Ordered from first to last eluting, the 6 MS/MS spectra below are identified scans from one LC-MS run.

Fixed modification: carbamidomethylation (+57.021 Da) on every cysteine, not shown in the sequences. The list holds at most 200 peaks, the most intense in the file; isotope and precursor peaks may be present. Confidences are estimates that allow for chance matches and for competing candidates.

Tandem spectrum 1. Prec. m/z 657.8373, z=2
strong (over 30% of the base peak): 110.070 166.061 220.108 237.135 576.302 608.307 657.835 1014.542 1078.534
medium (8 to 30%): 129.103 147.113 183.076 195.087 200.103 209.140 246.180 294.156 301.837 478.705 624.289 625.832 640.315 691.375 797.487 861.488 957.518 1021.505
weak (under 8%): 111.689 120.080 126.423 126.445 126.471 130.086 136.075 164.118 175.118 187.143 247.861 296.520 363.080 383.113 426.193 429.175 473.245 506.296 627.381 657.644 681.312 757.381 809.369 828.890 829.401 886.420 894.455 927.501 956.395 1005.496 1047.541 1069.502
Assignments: 147.113: y1, 246.180: y2, 506.296: y4, 691.375: y6, 861.488: y8, 1021.505: y9, 1078.534: y10, 608.307: y11 2+, 237.135: b2, 294.156: b3, 624.289: b6, 681.312: b7, 809.369: b8, 956.395: b9, 478.705: b9 2+, 1069.502: b10, 129.103: y1-H2O, 130.086: y1-NH3, 627.381: y6-CH4SO, 797.487: y8-CH4SO, 957.518: y9-CH4SO, 1014.542: y10-CH4SO, 576.302: y11-CH4SO 2+, 1005.496: b10-CH4SO, 209.140: a2, 625.832: precursor-CH4SO 2+, 657.835: precursor 2+, 195.087: int HG, 110.070: H immonium
Peptide: VHGCGIGQM[Oxidation]IVK
Match probability: 99%
Modified residues: oxidation on M9 | Precursor mass error: +1.2 ppm | Explained intensity: 76% | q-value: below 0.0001 | Species: Sordaria macrospora | Neutral mass: 1313.660 Da

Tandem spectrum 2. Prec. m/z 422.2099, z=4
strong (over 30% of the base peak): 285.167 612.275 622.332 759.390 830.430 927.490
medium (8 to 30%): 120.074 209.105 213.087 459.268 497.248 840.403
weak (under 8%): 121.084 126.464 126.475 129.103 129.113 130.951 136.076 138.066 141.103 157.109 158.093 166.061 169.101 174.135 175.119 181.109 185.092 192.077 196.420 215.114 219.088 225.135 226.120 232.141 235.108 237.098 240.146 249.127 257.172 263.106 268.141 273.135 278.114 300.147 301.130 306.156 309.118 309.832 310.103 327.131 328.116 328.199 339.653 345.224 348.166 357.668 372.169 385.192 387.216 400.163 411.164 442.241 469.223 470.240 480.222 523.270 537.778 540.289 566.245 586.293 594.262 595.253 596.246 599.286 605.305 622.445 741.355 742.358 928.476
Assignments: 175.119: y1, 232.141: y2, 345.224: y3, 459.268: y4, 622.332: y5, 759.390: y6, 830.430: y7, 309.832: y8 3+, 537.778: y9 2+, 285.167: b2, 497.248: b4, 249.127: b4 2+, 612.275: b5, 157.109: y1-H2O, 158.093: y1-NH3, 215.114: y2-NH3, 328.199: y3-NH3, 442.241: y4-NH3, 605.305: y5-NH3, 268.141: b2-NH3, 480.222: b4-NH3, 594.262: b5-H2O, 595.253: b5-NH3, 129.113: a1, 257.172: a2, 181.109: int AH-CO, 185.092: int PD-CO, 209.105: int AH, 213.087: int PD, 226.120: int QP, 273.135: int HY-CO, 278.114: int YN, 301.130: int HY, 306.156: int PAH, 328.116: int PDD, 372.169: int AHY, 469.223: int PAHY, 136.076: Y immonium
Peptide: RQPDDFPAHYNLGR
Match probability: 99%
Modified residues: none | Precursor mass error: +2.1 ppm | Explained intensity: 74% | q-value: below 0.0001 | Species: Sordaria macrospora | Neutral mass: 1684.810 Da

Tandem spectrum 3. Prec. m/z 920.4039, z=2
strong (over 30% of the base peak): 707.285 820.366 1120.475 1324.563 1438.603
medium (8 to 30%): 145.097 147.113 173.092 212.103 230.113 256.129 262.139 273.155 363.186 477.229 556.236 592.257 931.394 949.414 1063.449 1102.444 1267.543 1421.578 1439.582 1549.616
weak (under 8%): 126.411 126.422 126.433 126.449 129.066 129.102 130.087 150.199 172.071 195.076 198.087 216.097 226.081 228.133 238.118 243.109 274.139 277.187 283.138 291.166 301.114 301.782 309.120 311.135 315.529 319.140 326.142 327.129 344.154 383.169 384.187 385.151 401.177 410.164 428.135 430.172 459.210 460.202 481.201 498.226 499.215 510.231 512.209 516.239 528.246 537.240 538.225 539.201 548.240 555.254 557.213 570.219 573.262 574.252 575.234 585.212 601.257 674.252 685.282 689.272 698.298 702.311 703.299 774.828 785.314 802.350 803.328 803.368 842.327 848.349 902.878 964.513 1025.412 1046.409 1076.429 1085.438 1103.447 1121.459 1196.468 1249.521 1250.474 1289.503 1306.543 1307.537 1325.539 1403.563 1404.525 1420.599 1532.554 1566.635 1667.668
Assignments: 147.113: y1, 262.139: y2, 363.186: y3, 477.229: y4, 592.257: y5, 707.285: y6, 820.366: y7, 949.414: y8, 1063.449: y9, 1120.475: y10, 1267.543: y11, 1324.563: y12, 1438.603: y13, 173.092: b2, 274.139: b3, 516.239: b5, 573.262: b6, 129.102: y1-H2O, 130.087: y1-NH3, 460.202: y4-NH3, 575.234: y5-NH3, 689.272: y6-H2O, 802.350: y7-H2O, 931.394: y8-H2O, 1249.521: y11-H2O, 1306.543: y12-H2O, 1307.537: y12-NH3, 1420.599: y13-H2O, 1421.578: y13-NH3, 774.828: y14-H2O 2+, 256.129: b3-H2O, 384.187: b4-H2O, 498.226: b5-H2O, 499.215: b5-NH3, 555.254: b6-H2O, 556.236: b6-NH3, 703.299: b7-NH3, 145.097: a2, 172.071: int NG, 198.087: int NT-H2O, 212.103: int TQ-H2O, 216.097: int NT, 230.113: int TQ, 243.109: int QN, 301.114: int GNE, 319.140: int NGF, 344.154: int TQN, 401.177: int TQNG
Peptide: TATQNGFGNELDDNTDK
Match probability: 99%
Modified residues: none | Precursor mass error: +0.8 ppm | Explained intensity: 78% | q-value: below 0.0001 | Species: Sordaria macrospora | Neutral mass: 1838.793 Da

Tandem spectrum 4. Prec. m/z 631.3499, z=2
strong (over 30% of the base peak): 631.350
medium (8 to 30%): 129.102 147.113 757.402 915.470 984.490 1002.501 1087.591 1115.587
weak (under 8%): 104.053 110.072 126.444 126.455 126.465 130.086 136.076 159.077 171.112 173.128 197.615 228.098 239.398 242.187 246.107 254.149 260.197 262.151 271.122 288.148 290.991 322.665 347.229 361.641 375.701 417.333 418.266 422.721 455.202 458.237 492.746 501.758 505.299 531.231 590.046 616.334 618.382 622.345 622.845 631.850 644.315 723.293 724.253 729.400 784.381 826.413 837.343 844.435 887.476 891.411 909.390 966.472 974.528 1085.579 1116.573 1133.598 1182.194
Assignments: 147.113: y1, 260.197: y2, 347.229: y3, 418.266: y4, 505.299: y5, 618.382: y6, 288.148: b2, 531.231: b4, 644.315: b5, 322.665: b5 2+, 757.402: b6, 844.435: b7, 422.721: b7 2+, 915.470: b8, 458.237: b8 2+, 1002.501: b9, 501.758: b9 2+, 1115.587: b10, 129.102: y1-H2O, 130.086: y1-NH3, 242.187: y2-H2O, 271.122: b2-NH3, 984.490: b9-H2O, 492.746: b9-H2O 2+, 887.476: a8, 1087.591: a10, 622.345: precursor-H2O 2+, 631.350: precursor 2+, 159.077: int SA, 228.098: int SAS-H2O, 246.107: int SAS, 104.053: M immonium, 622.845: precursor-H2O 2+ isotope, 631.850: precursor 2+ isotope
Peptide: MRENLISASLK
Match probability: 99%
Modified residues: none | Precursor mass error: -0.6 ppm | Explained intensity: 85% | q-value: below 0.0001 | Species: Sordaria macrospora | Neutral mass: 1260.685 Da

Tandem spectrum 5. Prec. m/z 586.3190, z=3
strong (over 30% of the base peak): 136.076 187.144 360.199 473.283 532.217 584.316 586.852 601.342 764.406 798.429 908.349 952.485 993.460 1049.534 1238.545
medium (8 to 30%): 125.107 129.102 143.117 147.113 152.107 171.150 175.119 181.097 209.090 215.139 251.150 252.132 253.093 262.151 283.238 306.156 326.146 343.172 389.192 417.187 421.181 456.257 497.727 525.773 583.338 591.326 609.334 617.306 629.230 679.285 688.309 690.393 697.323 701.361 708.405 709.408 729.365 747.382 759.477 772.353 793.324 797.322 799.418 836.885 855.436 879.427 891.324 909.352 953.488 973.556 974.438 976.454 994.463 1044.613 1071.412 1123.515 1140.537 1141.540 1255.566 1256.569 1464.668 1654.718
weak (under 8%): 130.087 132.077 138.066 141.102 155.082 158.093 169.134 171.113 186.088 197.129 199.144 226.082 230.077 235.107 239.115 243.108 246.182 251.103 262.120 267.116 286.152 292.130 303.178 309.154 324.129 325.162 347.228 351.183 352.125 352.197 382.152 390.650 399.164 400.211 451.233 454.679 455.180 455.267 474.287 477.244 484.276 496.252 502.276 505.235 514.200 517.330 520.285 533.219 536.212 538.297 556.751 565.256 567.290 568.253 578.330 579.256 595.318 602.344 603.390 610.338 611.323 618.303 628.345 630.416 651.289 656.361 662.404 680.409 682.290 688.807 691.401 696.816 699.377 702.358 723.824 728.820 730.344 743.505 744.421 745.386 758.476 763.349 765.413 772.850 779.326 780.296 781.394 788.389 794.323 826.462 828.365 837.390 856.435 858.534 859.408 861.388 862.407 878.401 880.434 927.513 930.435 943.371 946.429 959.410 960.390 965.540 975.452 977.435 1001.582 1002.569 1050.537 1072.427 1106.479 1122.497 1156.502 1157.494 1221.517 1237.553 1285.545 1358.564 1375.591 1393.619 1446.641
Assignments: 175.119: y1, 262.151: y2, 505.235: y5, 701.361: y7, 351.183: y7 2+, 855.436: y9, 952.485: y10, 1049.534: y11, 251.150: b2, 352.197: b3, 538.297: b5, 609.334: b6, 708.405: b7, 158.093: y1-NH3, 745.386: y16-NH3 2+, 520.285: b5-H2O, 591.326: b6-H2O, 690.393: b7-H2O, 680.409: a7, 610.338: b6 isotope, 691.401: b7-H2O isotope, 702.358: y7 isotope, 709.408: b7 isotope, 856.435: y9 isotope, 953.488: y10 isotope, 1050.537: y11 isotope
Peptide: LHTSVAVPPGPPVGGESR
Match probability: 99%
Modified residues: none | Precursor mass error: +4.8 ppm | Explained intensity: 18% | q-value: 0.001 | Species: Sordaria macrospora | Neutral mass: 1755.935 Da
Probably co-isolated: KADDIIGITVK (2+), giving 147.113: y1, 246.182: y2, 347.228: y3, 630.416: y6, 656.361: b6, 743.505: y7, 826.462: b8, 858.534: y8, 927.513: b9, 973.556: y9

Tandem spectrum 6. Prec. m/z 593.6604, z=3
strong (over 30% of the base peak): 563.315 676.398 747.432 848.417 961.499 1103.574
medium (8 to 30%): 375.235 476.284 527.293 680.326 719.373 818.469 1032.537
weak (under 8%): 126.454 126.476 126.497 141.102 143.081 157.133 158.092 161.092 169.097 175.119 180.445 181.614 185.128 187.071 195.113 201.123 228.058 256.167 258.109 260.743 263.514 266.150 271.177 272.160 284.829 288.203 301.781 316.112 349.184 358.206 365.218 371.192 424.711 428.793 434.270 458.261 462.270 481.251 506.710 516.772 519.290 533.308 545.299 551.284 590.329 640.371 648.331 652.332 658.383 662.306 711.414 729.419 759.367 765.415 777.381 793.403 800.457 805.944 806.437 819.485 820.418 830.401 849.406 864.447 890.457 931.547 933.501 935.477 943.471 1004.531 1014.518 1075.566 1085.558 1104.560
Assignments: 175.119: y1, 288.203: y2, 375.235: y3, 476.284: y4, 563.315: y5, 676.398: y6, 747.432: y7, 818.469: y8, 805.944: y16 2+, 169.097: b2, 266.150: b3, 533.308: b6, 590.329: b7, 719.373: b8, 848.417: b9, 961.499: b10, 1032.537: b11, 1103.574: b12, 158.092: y1-NH3, 271.177: y2-NH3, 358.206: y3-NH3, 545.299: y5-H2O, 658.383: y6-H2O, 729.419: y7-H2O, 365.218: y7-H2O 2+, 800.457: y8-H2O, 830.401: b9-H2O, 1014.518: b11-H2O, 1085.558: b12-H2O, 141.102: a2, 820.418: a9, 933.501: a10, 143.081: int AA, 157.133: int LA-CO, 185.128: int LA, 187.071: int GE, 195.113: int PP, 201.123: int LS, 256.167: int LAA, 272.160: int ALS, 316.112: int GEE, 462.270: int PPPGL, 519.290: int PPPGLG, 551.284: int PPGLGE
Peptide: APPPGLGEELAALSTSLR
Match probability: 99%
Modified residues: none | Precursor mass error: +1.1 ppm | Explained intensity: 84% | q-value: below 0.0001 | Species: Sordaria macrospora | Neutral mass: 1777.959 Da

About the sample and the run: Species of origin: Sordaria macrospora. Experimental condition: strain: R19027 (wild type); genotype: wild type; genome: PRJNA391581; material: mycelium; time: 7 days; medium: BMM liquid medium; method: trypsin digestion, pH 8. Proteins were cut into peptides with trypsin.